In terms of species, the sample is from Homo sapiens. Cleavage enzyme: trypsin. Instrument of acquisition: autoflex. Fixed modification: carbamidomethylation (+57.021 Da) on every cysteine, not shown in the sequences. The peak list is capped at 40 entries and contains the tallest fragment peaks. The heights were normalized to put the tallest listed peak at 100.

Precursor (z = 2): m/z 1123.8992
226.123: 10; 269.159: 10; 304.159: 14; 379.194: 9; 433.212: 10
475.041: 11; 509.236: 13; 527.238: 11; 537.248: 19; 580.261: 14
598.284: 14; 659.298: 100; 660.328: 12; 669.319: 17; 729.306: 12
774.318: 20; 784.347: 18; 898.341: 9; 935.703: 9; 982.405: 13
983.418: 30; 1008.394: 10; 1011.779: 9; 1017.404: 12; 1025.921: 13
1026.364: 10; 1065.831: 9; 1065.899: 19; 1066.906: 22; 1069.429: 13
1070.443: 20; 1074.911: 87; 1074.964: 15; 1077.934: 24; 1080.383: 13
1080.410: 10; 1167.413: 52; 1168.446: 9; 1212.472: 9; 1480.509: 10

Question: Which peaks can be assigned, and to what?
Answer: 304.159 [y2] | 433.212 [y3] | 659.298 [y5] | 774.318 [y6] | 1167.413 [y9] | 226.123 [b3] | 527.238 [b6] | 598.284 [b7] | 669.319 [b8] | 784.347 [b9] | 1080.383 [b11] | 1069.429 [y9-98] | 1480.509 [y12-98] | 509.236 [b6-18] | 580.261 [b7-18] | 982.405 [b11-98] | 1074.911 [p-98(2+)]

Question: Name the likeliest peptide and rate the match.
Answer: GPAETAAADS[Phospho]EPDT[Phospho]DPEEER
Conf.: 98%

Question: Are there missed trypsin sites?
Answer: None present.

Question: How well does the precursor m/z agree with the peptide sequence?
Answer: The error is -4.4 ppm, given a calculated m/z of 1123.9041.

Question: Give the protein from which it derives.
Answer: F-box only protein 31 (FBXO31, Q5XUX0), residues 24 to 43.

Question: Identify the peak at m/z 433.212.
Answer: What appears at m/z 433.212 is y3, namely the last 3 residues (EER), charge 1+.